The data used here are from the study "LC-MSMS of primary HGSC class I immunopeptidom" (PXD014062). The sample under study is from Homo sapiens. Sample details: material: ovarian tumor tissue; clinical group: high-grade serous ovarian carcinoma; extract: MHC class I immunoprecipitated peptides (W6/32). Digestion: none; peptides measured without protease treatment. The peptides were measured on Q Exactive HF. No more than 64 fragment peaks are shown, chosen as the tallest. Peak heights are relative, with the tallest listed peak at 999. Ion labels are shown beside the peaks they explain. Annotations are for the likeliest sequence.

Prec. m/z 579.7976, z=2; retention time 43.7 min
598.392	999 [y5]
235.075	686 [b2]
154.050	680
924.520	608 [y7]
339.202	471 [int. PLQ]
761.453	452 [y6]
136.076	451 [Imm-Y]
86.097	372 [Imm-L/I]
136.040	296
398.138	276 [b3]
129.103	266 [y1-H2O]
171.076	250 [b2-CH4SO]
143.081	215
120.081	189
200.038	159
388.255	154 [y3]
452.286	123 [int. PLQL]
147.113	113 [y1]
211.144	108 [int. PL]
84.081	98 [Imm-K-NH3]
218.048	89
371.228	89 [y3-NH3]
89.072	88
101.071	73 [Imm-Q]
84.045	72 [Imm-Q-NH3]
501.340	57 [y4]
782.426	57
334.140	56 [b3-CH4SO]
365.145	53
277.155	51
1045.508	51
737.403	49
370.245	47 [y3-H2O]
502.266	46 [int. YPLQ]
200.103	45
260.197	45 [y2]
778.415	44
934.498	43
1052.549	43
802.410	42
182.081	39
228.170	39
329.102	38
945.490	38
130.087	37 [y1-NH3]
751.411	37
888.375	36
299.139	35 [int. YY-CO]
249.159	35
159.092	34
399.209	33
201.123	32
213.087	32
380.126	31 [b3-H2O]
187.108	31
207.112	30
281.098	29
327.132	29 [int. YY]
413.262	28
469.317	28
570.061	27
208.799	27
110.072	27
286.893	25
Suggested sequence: SM[+15.9949]YYPLQLK, probability 99%
Chemical formula: C54H83N11O15S
Theoretical neutral mass: 1157.5791 Da
Mass error: +1.3 ppm
Cleavages seen: 7 of 8
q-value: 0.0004
Source protein: Glucoside xylosyltransferase 2 (GXYLT2, A0PJZ3)
Measured neutral mass: 1157.581 Da